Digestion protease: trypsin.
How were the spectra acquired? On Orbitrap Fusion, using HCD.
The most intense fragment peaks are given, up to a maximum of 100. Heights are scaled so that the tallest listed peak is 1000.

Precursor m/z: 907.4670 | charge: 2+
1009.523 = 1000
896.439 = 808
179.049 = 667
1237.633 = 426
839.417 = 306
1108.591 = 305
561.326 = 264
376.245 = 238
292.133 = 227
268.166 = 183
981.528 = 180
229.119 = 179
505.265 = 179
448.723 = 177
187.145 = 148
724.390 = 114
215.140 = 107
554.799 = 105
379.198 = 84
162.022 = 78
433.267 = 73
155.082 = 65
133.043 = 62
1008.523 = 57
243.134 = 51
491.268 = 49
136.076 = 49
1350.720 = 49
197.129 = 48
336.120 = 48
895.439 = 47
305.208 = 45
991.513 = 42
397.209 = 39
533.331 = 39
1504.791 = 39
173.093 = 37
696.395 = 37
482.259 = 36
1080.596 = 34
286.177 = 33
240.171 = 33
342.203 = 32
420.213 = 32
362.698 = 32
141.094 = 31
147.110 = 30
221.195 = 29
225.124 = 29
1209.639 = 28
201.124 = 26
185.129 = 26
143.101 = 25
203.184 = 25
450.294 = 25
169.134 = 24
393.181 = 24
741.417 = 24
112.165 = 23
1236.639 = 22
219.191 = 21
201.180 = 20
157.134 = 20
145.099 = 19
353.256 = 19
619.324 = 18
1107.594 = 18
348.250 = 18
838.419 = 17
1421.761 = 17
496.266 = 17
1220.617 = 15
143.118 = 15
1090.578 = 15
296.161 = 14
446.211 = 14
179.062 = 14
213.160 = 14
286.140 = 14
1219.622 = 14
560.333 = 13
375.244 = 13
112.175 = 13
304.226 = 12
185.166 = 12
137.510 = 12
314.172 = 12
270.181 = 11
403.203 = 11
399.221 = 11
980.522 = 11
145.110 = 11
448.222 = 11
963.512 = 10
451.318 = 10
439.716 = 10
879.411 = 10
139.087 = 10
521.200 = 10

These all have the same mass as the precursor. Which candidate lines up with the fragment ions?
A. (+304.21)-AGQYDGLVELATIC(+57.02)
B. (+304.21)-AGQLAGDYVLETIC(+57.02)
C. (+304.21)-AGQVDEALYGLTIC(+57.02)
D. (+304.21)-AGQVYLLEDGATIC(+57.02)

A
For the b and y ions, the match counts are 14 for A, 7 for B, 8 for C and 8 for D.

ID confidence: 0.99
Ion assignments: [(179.049, "y1"), (292.133, "y2"), (393.181, "y3"), (376.245, "b1"), (433.267, "b2"), (561.326, "b3"), (724.390, "b4"), (839.417, "b5"), (896.439, "b6"), (1009.523, "b7"), (1108.591, "b8"), (1237.633, "b9"), (1350.720, "b10"), (1421.761, "b11"), (446.211, "y4-H2O"), (879.411, "b6-NH3"), (991.513, "b7-H2O"), (1090.578, "b8-H2O"), (1219.622, "b9-H2O"), (1220.617, "b9-NH3"), (1504.791, "b12-H2O"), (348.250, "a1"), (533.331, "a3"), (696.395, "a4"), (981.528, "a7"), (1080.596, "a8"), (1209.639, "a9"), (155.082, "internal AT-H2O"), (157.134, "internal LA-CO"), (173.093, "internal AT"), (185.129, "internal LA"), (185.166, "internal LV-CO"), (187.145, "internal TI-CO"), (197.129, "internal TI-H2O"), (201.124, "internal VE-CO"), (213.160, "internal LV"), (215.140, "internal TI"), (225.124, "internal EL-H2O"), (229.119, "internal VE"), (243.134, "internal EL"), (268.166, "internal LAT-H2O"), (270.181, "internal GLV"), (286.140, "internal DGL"), (286.177, "internal LAT"), (296.161, "internal ELA-H2O"), (314.172, "internal ELA"), (336.120, "internal YDG"), (342.203, "internal LVE"), (399.221, "internal GLVE"), (133.043, "imm. C(cam)"), (136.076, "imm. Y")]